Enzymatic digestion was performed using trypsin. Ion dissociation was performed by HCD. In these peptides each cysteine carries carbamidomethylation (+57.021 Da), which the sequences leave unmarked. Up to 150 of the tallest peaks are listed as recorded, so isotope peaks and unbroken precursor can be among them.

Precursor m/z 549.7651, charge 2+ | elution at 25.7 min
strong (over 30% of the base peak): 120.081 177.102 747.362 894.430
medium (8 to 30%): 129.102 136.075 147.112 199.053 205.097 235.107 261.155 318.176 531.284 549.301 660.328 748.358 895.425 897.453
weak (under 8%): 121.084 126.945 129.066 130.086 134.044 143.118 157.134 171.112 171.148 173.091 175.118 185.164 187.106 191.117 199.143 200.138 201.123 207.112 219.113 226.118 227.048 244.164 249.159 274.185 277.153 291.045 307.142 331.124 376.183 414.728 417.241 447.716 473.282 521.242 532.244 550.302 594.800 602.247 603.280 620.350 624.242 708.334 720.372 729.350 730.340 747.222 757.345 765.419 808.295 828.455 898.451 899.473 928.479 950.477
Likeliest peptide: GFFSENVGNK
Assignment confidence: 0.99
Modifications: none
Chemical formula: C49H71N13O16
Explained intensity: 67%
Bonds covered: 8 of 9
Order taken from the database: G1-F2
Assigned peaks: y1 (147.112); y2 (261.155); y3 (318.176); y4 (417.241); y5 (531.284); y6 (660.328); y7 (747.362); y8 (894.430); y8^2 (447.716); b2 (205.097); y1-H2O (129.102); y1-NH3 (130.086); y7-H2O (729.350); y7-NH3 (730.340); a2 (177.102); int. FS-CO (207.112); int. FS (235.107); int. SEN (331.124); Imm-F (120.081); Imm-F M+1 (121.084); y7 M+1 (748.358)